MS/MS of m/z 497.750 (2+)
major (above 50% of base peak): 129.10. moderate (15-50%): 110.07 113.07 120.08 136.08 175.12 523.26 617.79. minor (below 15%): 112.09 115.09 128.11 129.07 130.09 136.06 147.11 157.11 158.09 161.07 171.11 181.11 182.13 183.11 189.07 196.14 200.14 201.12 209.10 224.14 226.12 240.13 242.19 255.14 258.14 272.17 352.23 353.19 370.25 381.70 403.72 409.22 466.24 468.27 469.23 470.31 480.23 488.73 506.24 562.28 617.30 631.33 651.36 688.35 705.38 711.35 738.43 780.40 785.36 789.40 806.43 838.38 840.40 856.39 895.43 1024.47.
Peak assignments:
- Imm-R-NH3, 112.09
- Imm-Y, 136.08
- y1-H2O, 157.11
- y1-NH3, 158.09
- a2, 161.07
- y1, 175.12
- b2, 189.07
- y2-NH3, 255.14
- y2, 272.17
- y6 2+, 353.19
- y7 2+, 403.72
- y4-NH3, 468.27
- y8 2+, 469.23
- y5-NH3, 631.33
- y6-NH3, 688.35
- y6, 705.38
- y7-NH3, 789.40
- y7, 806.43
Best hit: GMTGYGRPR (very strong, 99%)
Molecular formula: C41H67N15O12S | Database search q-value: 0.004 | Source protein: Transgelin (TAGLN, Q01995) | Location: 189-197 | Organism: Homo sapiens

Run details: The sample under study is from Homo sapiens. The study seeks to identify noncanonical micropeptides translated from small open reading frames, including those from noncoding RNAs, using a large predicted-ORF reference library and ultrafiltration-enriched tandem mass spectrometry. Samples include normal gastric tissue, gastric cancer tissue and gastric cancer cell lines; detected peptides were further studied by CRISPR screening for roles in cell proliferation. Protein cleavage by trypsin. Which instrument and fragmentation? Orbitrap Fusion Lumos and HCD.